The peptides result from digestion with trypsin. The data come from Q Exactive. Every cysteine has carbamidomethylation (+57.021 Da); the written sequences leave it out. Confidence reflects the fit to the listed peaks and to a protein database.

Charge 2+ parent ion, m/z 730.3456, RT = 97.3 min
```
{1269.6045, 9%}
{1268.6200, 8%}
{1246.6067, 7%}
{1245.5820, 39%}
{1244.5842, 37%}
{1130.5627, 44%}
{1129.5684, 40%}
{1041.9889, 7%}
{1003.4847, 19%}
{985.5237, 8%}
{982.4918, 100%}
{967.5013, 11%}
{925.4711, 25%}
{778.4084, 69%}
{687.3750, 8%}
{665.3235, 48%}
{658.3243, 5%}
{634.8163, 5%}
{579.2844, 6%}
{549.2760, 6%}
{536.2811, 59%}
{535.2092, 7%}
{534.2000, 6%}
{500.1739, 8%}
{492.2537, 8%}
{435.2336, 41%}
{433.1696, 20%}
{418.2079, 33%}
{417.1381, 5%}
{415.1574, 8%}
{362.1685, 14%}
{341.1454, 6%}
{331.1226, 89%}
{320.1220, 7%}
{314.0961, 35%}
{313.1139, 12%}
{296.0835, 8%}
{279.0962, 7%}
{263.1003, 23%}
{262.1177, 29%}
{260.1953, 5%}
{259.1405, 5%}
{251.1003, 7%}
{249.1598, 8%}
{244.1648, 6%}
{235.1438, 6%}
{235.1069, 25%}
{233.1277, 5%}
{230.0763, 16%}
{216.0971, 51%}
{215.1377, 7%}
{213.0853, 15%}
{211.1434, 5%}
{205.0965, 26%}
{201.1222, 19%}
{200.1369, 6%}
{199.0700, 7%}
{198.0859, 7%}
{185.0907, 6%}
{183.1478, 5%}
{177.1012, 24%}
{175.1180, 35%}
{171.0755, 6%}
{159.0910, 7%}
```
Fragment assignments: y8 982.49, b3 331.12, y6 778.41, y4 536.28, b2 216.10, y5 665.32, y9 M+1 1130.56, y3 435.23, y9 1129.57, y10 M+1 1245.58, y10 1244.58, b3-NH3 314.10, y1 175.12, y3-NH3 418.21, int FG 205.10, int DF-CO 235.11, y7 925.47, int FG-CO 177.10, int DF 263.10, int ND 230.08, int TPY 362.17, b3-H2O 313.11, int DFG 320.12, b2-H2O 198.09, b2-NH3 199.07, b5 535.21
Putative IDs: {"TNDFGFLETPYR": "very high, 99%"}
Modified residues: none | Elemental formula: C67H94N16O21 | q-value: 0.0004 | Observed mass: 1458.677 Da | Residues whose order the peaks leave open: T1-N2, P10-Y11